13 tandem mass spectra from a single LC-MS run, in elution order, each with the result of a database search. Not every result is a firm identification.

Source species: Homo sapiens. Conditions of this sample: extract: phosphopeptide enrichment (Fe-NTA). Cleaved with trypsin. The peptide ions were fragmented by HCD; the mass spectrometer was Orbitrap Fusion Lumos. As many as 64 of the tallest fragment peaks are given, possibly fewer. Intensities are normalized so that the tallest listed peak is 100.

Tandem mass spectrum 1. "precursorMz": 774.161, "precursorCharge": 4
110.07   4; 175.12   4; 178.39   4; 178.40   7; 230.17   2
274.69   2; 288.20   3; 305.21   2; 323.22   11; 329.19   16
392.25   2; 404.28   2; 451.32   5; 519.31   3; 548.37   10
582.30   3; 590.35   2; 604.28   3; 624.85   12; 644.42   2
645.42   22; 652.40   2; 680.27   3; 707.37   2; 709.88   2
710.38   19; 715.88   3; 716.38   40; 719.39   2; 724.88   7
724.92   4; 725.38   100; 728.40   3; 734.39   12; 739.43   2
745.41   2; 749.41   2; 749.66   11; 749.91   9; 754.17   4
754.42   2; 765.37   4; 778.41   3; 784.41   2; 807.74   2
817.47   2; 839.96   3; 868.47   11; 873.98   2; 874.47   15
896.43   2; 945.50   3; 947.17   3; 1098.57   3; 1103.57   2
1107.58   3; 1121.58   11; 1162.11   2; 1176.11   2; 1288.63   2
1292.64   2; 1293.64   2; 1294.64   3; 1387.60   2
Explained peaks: {"451.32": "y1 +K[+304.2071]", "548.37": "y2 +P", "274.69": "y2²⁺", "645.42": "y3 +P", "323.22": "y3²⁺", "624.85": "y9²⁺", "404.28": "b1 +[+304.2071]-V", "519.31": "b2 +D", "817.47": "b5 +LGQ", "839.96": "b10²⁺", "874.47": "b11-H3PO4²⁺", "1107.58": "b16-H3PO4²⁺", "1176.11": "b17-H3PO4²⁺", "749.66": "prec-H3PO4⁴⁺", "604.28": "internal PPNASH", "110.07": "Imm-H", "305.21": "whole tag", "749.91": "prec-H3PO4⁴⁺ 13C"}
Call: [+304.2071]-VDLGQNGEEK[+304.2071]S[+79.9663]PPNASHPPK[+304.2071]
Assignment confidence: fairly confident, 90%
Other contenders: none close

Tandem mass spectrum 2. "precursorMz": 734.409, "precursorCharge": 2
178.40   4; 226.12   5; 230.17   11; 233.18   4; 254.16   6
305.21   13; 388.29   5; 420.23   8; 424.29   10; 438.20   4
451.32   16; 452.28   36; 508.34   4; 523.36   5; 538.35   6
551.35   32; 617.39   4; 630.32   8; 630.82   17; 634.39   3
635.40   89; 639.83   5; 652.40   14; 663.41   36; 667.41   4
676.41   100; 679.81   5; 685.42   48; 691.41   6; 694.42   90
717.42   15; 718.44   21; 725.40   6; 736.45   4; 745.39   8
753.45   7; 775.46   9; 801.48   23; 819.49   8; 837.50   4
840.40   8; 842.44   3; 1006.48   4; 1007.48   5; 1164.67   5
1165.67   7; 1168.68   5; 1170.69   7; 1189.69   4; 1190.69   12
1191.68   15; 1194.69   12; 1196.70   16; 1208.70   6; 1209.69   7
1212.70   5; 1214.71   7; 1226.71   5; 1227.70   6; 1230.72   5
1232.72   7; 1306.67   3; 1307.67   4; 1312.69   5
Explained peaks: {"451.32": "y1 +K[+304.2071]", "538.35": "y2 +S", "635.40": "y3 +P", "452.28": "b1 +[+304.2071]-F", "551.35": "b2 +V", "652.40": "b3 +T", "617.39": "y3-H2O", "718.44": "y4-H3PO4", "819.49": "y5-H3PO4", "634.39": "b3-H2O", "424.29": "a1", "523.36": "a2", "685.42": "prec-H3PO4²⁺", "725.40": "prec-H2O²⁺", "305.21": "whole tag"}
Call: [+304.2071]-FVTT[+79.9663]PSK[+304.2071]
Assignment confidence: confident, 98%
Other contenders: none close

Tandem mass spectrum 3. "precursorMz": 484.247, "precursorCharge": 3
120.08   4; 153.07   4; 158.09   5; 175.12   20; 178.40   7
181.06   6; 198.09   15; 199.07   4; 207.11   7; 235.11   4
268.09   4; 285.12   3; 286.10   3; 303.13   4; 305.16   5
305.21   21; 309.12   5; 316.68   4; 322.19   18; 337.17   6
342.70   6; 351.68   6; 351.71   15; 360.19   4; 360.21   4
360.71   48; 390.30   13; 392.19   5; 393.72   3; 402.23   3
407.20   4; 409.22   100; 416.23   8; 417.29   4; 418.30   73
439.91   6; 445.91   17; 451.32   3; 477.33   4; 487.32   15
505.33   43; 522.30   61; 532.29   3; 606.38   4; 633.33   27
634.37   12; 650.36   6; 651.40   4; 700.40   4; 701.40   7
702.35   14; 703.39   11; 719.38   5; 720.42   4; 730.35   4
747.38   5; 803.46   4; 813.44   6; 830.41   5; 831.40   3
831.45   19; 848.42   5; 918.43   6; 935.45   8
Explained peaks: {"175.12": "y1 +R", "322.19": "y2 +F", "409.22": "y3 +S", "522.30": "y4 +L", "650.36": "y5 +Q", "418.30": "b1 +[+304.2071]-L", "505.33": "b2 +S", "634.37": "b3 +E", "158.09": "y1-NH3", "305.16": "y2-NH3", "392.19": "y3-NH3", "633.33": "y5-NH3", "316.68": "y5-H2O²⁺", "719.38": "y6-H3PO4", "360.19": "y6-H3PO4²⁺", "848.42": "y7-H3PO4", "935.45": "y8-H3PO4", "487.32": "b2-H2O", "703.39": "b4-H3PO4", "831.45": "b5-H3PO4", "390.30": "a1", "477.33": "a2", "606.38": "a3", "207.11": "internal SF-CO", "235.11": "internal SF", "120.08": "Imm-F", "305.21": "whole tag"}
Call: [+304.2071]-LSES[+79.9663]QLSFR
Assignment confidence: confident, 99%
Other contenders: none close

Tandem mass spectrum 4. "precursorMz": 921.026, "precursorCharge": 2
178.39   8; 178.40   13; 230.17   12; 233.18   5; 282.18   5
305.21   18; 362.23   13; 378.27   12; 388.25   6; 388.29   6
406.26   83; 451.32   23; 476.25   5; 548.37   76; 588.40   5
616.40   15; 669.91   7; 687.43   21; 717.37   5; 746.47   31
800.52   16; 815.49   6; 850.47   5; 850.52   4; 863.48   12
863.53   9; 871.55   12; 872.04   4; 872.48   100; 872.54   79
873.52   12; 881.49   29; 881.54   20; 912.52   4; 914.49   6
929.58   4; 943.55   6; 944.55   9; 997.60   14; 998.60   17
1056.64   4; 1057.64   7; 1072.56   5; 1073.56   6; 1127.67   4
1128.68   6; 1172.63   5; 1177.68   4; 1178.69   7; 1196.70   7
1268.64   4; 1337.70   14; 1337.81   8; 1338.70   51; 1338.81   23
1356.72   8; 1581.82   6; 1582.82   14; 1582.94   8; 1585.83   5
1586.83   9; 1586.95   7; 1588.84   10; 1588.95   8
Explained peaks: {"451.32": "y1 +K[+304.2071]", "548.37": "y2 +P", "746.47": "y4 +PT", "406.26": "b1 +[+304.2071]-T", "616.40": "b3 +PL", "687.43": "b4 +A", "800.52": "b5 +L", "871.55": "b6 +A", "815.49": "y5-H3PO4", "943.55": "y7-H3PO4", "1056.64": "y8-H3PO4", "1127.67": "y9-H3PO4", "1337.81": "y11-H3PO4", "997.60": "b8-H3PO4", "378.27": "a1", "588.40": "a3", "872.04": "prec-H3PO4²⁺", "282.18": "internal PLA", "305.21": "whole tag", "998.60": "b8-H3PO4 13C", "1128.68": "y9-H3PO4 13C"}
Call: [+304.2071]-TPLALAGS[+79.9663]PTPK[+304.2071]
Assignment confidence: confident, 99%
Other contenders: none close

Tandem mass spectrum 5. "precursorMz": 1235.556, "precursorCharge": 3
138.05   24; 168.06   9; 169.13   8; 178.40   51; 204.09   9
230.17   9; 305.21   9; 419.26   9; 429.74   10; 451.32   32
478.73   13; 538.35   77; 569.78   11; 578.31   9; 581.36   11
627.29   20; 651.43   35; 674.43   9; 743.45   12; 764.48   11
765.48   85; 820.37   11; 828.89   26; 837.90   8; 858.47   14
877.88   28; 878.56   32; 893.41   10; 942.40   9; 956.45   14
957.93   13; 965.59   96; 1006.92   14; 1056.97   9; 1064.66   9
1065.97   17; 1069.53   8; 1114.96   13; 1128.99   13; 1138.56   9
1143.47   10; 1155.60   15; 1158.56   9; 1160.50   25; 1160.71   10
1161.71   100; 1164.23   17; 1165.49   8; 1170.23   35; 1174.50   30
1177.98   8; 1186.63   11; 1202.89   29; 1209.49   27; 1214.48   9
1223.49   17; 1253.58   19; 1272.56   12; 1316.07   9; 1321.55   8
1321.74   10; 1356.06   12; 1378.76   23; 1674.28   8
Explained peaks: {"451.32": "y1 +K[+304.2071]", "538.35": "y2 +S", "651.43": "y3 +L", "765.48": "y4 +N", "878.56": "y5 +I", "965.59": "y6 +S", "1064.66": "y7 +V", "1161.71": "y8 +P", "581.36": "y8²⁺", "1321.74": "y9 +C[+57.0215]", "1378.76": "y10 +G", "419.26": "b1 +[+304.2071]-N", "674.43": "b3 +VR", "956.45": "b5 +S[+79.9663]D", "478.73": "b5²⁺", "1069.53": "b6 +I", "743.45": "b4-H3PO4", "858.47": "b5-H3PO4", "429.74": "b5-H3PO4²⁺", "1138.56": "b7-H3PO4", "569.78": "b7-H3PO4²⁺", "1253.58": "b8-H3PO4", "627.29": "b8-H3PO4²⁺", "820.37": "b11-H3PO4²⁺", "877.88": "b12-H3PO4²⁺", "942.40": "b13-H3PO4²⁺", "1006.92": "b14-H3PO4²⁺", "1114.96": "b16-H3PO4²⁺", "1143.47": "b17-H3PO4²⁺", "1223.49": "b18-H3PO4²⁺", "1321.55": "b20-H3PO4²⁺", "1202.89": "prec-H3PO4³⁺", "305.21": "whole tag"}
Call: [+304.2071]-NVRS[+79.9663]DIS[+79.9663]DQEEDEESEGC[+57.0215]PVSINLSK[+304.2071]
Assignment confidence: confident, 99%
Other contenders: none close

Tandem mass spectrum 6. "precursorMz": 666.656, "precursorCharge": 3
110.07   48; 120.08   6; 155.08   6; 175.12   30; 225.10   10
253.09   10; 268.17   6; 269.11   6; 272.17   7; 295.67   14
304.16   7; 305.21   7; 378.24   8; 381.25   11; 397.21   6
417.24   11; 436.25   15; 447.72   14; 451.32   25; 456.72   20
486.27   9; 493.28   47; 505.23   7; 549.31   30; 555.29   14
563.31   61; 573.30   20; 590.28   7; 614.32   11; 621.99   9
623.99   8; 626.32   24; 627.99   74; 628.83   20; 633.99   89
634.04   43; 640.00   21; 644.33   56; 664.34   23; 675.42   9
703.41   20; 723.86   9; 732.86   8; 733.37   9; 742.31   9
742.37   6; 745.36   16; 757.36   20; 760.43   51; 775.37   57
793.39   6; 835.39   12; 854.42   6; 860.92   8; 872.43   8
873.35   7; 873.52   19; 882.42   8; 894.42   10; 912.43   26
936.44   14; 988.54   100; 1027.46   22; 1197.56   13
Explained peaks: {"175.12": "y1 +R", "304.16": "y2 +E", "417.24": "y3 +I", "742.31": "y6 +ASS[+79.9663]", "873.35": "y7 +M", "436.25": "b1 +[+304.2071]-M", "493.28": "b2 +G", "703.41": "b4 +PL", "760.43": "b5 +G", "873.52": "b6 +L", "988.54": "b7 +D", "563.31": "b8²⁺ +H", "628.83": "b9²⁺ +M", "664.34": "b10²⁺ +A", "486.27": "y4-H3PO4", "573.30": "y5-H3PO4", "644.33": "y6-H3PO4", "775.37": "y7-H3PO4", "456.72": "y8-H3PO4²⁺", "1027.46": "y9-H3PO4", "1197.56": "y11-H3PO4", "732.86": "y14-H3PO4²⁺", "742.37": "b12-H3PO4²⁺", "675.42": "a4", "633.99": "prec-H3PO4³⁺", "155.08": "internal GP", "225.10": "internal DH-CO", "253.09": "internal DH", "268.17": "internal GPL", "269.11": "internal HM", "381.25": "internal PLGL", "110.07": "Imm-H", "305.21": "whole tag", "733.37": "y14-H3PO4²⁺ 13C"}
Call: [+304.2071]-MGPLGLDHMASS[+79.9663]IER
Assignment confidence: fairly confident, 95%
Other contenders: none close

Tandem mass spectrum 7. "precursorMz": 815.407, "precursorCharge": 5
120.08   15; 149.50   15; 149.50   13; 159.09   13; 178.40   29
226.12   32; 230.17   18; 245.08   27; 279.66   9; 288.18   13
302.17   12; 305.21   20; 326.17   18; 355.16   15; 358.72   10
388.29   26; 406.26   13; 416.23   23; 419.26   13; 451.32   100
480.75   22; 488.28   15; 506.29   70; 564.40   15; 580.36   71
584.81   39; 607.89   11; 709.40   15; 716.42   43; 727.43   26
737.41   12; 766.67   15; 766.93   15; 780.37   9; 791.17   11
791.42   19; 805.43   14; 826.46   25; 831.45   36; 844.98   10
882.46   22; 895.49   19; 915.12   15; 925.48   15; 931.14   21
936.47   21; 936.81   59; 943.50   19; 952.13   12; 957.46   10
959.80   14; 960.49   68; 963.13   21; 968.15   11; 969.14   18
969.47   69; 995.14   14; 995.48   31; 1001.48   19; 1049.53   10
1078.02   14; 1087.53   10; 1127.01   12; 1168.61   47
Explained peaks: {"451.32": "y1 +K[+304.2071]", "580.36": "y2 +E", "727.43": "y3 +F", "943.50": "y5 +ES", "1168.61": "y7 +PQ", "584.81": "y7²⁺", "419.26": "b1 +[+304.2071]-N", "506.29": "b2 +S", "716.42": "b4 +PL", "831.45": "b5 +D", "960.49": "b6 +E", "969.14": "b20³⁺", "1001.48": "b21³⁺ +P", "488.28": "b2-H2O", "326.17": "internal PLD", "355.16": "internal PQE", "120.08": "Imm-F", "305.21": "whole tag"}
Call: [+304.2071]-NSPLDELEEGEIRS[+79.9663]DSETSK[+304.2071]PQESFEK[+304.2071]
Assignment confidence: doubtful, 30%
Other contenders: [+304.2071]-NSPLDELEEGEIRSDS[+79.9663]ETSK[+304.2071]PQESFEK[+304.2071] [doubtful, 30%]; [+304.2071]-NSPLDELEEGEIRSDSETS[+79.9663]K[+304.2071]PQESFEK[+304.2071] [doubtful, 20%]; [+304.2071]-NSPLDELEEGEIRSDSET[+79.9663]SK[+304.2071]PQESFEK[+304.2071] [doubtful, 10%]

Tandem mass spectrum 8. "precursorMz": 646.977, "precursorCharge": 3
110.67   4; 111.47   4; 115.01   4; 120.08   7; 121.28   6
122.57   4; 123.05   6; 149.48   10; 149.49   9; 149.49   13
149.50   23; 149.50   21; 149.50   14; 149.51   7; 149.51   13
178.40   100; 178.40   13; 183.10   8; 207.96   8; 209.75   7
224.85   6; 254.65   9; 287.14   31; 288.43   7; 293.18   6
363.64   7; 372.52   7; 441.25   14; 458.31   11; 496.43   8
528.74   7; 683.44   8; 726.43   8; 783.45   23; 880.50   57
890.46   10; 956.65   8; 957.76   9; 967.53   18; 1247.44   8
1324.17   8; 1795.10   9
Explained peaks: {"458.31": "y4", "726.43": "y7 +GPN", "783.45": "y8 +G", "880.50": "y9 +P", "967.53": "y10 +S", "287.14": "b2 +[+42.0106]-ML", "120.08": "Imm-F"}
Call: [+42.0106]-MLVGS[+79.9663]QSFSPGGPNGIIR
Assignment confidence: tentative, 45%
Other contenders: [+42.0106]-MLVGSQS[+79.9663]FSPGGPNGIIR [doubtful, 35%]

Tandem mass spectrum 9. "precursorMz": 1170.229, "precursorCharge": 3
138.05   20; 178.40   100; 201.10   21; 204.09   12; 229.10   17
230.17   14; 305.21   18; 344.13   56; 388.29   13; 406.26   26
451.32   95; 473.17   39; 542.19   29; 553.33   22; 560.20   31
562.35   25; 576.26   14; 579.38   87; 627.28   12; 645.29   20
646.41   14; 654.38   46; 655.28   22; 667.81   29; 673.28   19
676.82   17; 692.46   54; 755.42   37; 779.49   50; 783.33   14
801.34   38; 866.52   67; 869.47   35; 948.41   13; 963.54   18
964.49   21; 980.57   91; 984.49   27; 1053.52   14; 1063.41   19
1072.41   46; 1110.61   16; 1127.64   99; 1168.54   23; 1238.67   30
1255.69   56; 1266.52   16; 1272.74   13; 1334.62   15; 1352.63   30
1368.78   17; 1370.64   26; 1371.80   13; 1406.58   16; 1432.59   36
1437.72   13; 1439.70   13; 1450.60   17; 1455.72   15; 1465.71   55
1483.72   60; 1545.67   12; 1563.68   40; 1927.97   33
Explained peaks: {"451.32": "y1 +K[+304.2071]", "579.38": "y2 +Q", "692.46": "y3 +L", "779.49": "y4 +S", "866.52": "y5 +S", "980.57": "y6 +N", "1127.64": "y7 +F", "1255.69": "y8 +Q", "1368.78": "y9 +L", "1927.97": "y14", "964.49": "y14²⁺", "406.26": "b1 +[+304.2071]-T", "553.33": "b2 +F", "654.38": "b3 +T", "755.42": "b4 +T", "869.47": "b5 +N", "984.49": "b6 +D", "1266.52": "b8 +S[+79.9663]D", "562.35": "y2-NH3", "963.54": "y6-NH3", "1110.61": "y7-NH3", "1238.67": "y8-NH3", "1053.52": "b7-H3PO4", "1168.54": "b8-H3PO4", "1370.64": "b10-H3PO4", "1450.60": "b10-H2O", "1483.72": "b11-H3PO4", "1563.68": "b11-H2O", "201.10": "internal PM-CO", "229.10": "internal PM", "344.13": "internal PMD", "473.17": "internal PMDE", "560.20": "internal PMDES", "673.28": "internal PMDESL", "305.21": "whole tag"}
Call: [+304.2071]-TFTTNDS[+79.9663]DTTIPMDESLQFNSSLQK[+304.2071]
Assignment confidence: confident, 98%
Other contenders: none close

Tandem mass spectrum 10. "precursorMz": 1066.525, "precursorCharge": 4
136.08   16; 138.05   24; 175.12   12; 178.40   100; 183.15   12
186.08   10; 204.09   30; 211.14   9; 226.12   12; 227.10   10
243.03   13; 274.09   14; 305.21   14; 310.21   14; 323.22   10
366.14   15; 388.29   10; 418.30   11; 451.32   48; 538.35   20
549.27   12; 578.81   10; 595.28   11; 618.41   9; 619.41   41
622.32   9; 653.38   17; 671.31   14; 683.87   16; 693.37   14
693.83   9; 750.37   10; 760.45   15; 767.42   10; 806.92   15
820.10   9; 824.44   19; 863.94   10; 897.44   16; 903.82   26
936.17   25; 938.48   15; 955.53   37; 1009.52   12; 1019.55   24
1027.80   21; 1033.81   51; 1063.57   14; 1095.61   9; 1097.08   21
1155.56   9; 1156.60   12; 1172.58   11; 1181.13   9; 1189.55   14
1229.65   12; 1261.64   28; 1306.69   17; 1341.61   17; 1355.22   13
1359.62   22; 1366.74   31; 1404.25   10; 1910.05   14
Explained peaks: {"451.32": "y1 +K[+304.2071]", "1019.55": "y6", "1156.60": "y7 +H", "578.81": "y7²⁺", "1366.74": "y9 +PL", "683.87": "y9²⁺", "1910.05": "y14", "955.53": "y14²⁺", "1097.08": "y17²⁺ +PAD", "1181.13": "y19²⁺ +PA", "1229.65": "y20²⁺ +P", "820.10": "y20³⁺", "1306.69": "y22²⁺ +PG", "1355.22": "y23²⁺ +P", "903.82": "y23³⁺", "936.17": "y24³⁺ +P", "1189.55": "b9", "595.28": "b9²⁺", "1359.62": "b11-H3PO4", "549.27": "internal PPAPAD", "136.08": "Imm-Y", "305.21": "whole tag"}
Call: [+304.2071]-RSSSSS[+79.9663]AAAST[+79.9663]PPPGPPAPADPLGYLPLHGGYQYK[+304.2071]
Assignment confidence: doubtful, 15%
Other contenders: [+304.2071]-RSSSS[+79.9663]SAAAST[+79.9663]PPPGPPAPADPLGYLPLHGGYQYK[+304.2071] [doubtful, 15%]; [+304.2071]-RSSS[+79.9663]SSAAAST[+79.9663]PPPGPPAPADPLGYLPLHGGYQYK[+304.2071] [doubtful, 10%]; [+304.2071]-RS[+79.9663]SSSSAAAST[+79.9663]PPPGPPAPADPLGYLPLHGGYQYK[+304.2071] [doubtful, 10%]

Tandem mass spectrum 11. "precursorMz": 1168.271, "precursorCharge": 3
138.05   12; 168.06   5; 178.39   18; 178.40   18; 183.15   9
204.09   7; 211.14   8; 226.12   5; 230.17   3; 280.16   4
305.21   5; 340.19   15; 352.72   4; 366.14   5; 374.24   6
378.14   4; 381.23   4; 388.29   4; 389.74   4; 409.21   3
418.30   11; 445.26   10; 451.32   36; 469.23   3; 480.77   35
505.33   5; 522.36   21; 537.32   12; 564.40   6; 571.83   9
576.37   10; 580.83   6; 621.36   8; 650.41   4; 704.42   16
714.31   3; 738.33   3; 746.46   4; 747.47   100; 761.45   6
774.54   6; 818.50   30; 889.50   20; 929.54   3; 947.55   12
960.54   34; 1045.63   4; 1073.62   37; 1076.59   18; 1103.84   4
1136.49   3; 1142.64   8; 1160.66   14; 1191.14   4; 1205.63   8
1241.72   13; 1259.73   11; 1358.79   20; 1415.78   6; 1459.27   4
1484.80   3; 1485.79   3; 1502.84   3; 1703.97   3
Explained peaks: {"451.32": "y1 +K[+304.2071]", "522.36": "y2 +A", "650.41": "y3 +Q", "747.47": "y4 +P", "374.24": "y4²⁺", "818.50": "y5 +A", "947.55": "y6 +E", "1076.59": "y7 +E", "1205.63": "y8 +E", "418.30": "b1 +[+304.2071]-L", "505.33": "b2 +S", "576.37": "b3 +A", "704.42": "b4 +Q", "761.45": "b5 +G", "889.50": "b6 +Q", "960.54": "b7 +A", "1073.62": "b8 +I", "1160.66": "b9 +S", "1259.73": "b10 +V", "1358.79": "b11 +V", "1502.84": "b13 +GS", "929.54": "y6-H2O", "1484.80": "y11-H3PO4", "1142.64": "b9-H2O", "1241.72": "b10-H2O", "1045.63": "a8", "183.15": "internal PL-CO", "211.14": "internal PL", "226.12": "internal PQ", "340.19": "internal PLE", "378.14": "internal S[+79.9663]PL", "469.23": "internal PLEE", "305.21": "whole tag", "1485.79": "y11-H3PO4 13C"}
Call: [+304.2071]-LSAQGQAISVVGSLSSMS[+79.9663]PLEEEAPQAK[+304.2071]
Assignment confidence: leaning, 75%
Other contenders: [+304.2071]-LSAQGQAISVVGSLS[+79.9663]SMSPLEEEAPQAK[+304.2071] [doubtful, 10%]; [+304.2071]-LSAQGQAISVVGSLSS[+79.9663]MSPLEEEAPQAK[+304.2071] [doubtful, 10%]

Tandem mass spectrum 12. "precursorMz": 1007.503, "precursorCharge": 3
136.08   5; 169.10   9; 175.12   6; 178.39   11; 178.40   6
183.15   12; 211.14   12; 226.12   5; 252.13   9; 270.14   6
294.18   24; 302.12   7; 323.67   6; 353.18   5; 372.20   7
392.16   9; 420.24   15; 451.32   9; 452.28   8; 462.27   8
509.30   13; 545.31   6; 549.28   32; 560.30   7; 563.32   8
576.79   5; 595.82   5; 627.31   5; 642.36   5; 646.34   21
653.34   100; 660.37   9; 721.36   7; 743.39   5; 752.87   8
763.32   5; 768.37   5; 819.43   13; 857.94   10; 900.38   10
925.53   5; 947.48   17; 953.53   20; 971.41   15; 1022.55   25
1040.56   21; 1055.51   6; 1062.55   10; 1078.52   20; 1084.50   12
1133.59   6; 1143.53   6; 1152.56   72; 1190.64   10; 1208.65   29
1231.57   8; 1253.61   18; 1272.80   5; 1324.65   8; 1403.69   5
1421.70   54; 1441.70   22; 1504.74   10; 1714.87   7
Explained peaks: {"175.12": "y1 +R", "653.34": "y5", "768.37": "y6 +D", "1055.51": "y9 +SSL", "1152.56": "y10 +P", "576.79": "y10²⁺", "1253.61": "y11 +T", "627.31": "y11²⁺", "1324.65": "y12 +A", "1421.70": "y13 +P", "420.24": "b1 +[+304.2071]-D", "549.28": "b2 +E", "646.34": "b3 +P", "743.39": "b4 +P", "953.53": "b6 +PL", "1040.56": "b7 +S", "1208.65": "b9 +PA", "1403.69": "y13-H2O", "1504.74": "y14-H3PO4", "752.87": "y14-H3PO4²⁺", "1714.87": "y16-H3PO4", "857.94": "y16-H3PO4²⁺", "1022.55": "b7-H2O", "1190.64": "b9-H2O", "925.53": "a6", "169.10": "internal PA", "183.15": "internal PL-CO", "211.14": "internal PL", "252.13": "internal PAT-H2O", "270.14": "internal PAT", "353.18": "internal SPAP", "392.16": "internal PLT[+79.9663]", "563.32": "internal PPLSPA"}
Call: [+304.2071]-DEPPPLSPAPLT[+79.9663]PATPSSLDPFFSR
Assignment confidence: confident, 99%
Other contenders: none close

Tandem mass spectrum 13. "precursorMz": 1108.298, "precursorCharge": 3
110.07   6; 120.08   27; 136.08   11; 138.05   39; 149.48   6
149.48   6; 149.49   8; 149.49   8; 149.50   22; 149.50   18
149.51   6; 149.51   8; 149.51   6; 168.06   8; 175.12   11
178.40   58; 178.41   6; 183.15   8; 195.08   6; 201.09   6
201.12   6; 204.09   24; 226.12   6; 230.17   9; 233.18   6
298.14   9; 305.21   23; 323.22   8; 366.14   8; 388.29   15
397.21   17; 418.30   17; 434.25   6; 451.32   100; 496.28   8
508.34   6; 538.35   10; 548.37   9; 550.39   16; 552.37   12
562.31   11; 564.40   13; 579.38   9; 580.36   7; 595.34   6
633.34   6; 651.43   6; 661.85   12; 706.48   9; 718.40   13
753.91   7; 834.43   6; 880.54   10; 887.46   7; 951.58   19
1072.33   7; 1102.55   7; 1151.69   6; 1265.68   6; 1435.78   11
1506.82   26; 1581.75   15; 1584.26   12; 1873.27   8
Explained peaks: {"451.32": "y1 +K[+304.2071]", "550.39": "y2 +V", "706.48": "y4 +GV", "880.54": "y6 +SS", "951.58": "y7 +A", "1151.69": "y9 +TV", "418.30": "b1 +[+304.2071]-L", "1265.68": "b10", "1435.78": "b12 +GL", "1506.82": "b13 +A", "226.12": "internal GPA", "298.14": "internal PAE", "397.21": "internal PAEV", "496.28": "internal PAEVV", "595.34": "internal PAEVVV", "305.21": "whole tag"}
Call: [+304.2071]-LS[+79.9663]TGPALVAAGLAPAEVVVATVASSGVVK[+304.2071]
Assignment confidence: tentative, 55%
Other contenders: [+304.2071]-LST[+79.9663]GPALVAAGLAPAEVVVATVASSGVVK[+304.2071] [doubtful, 35%]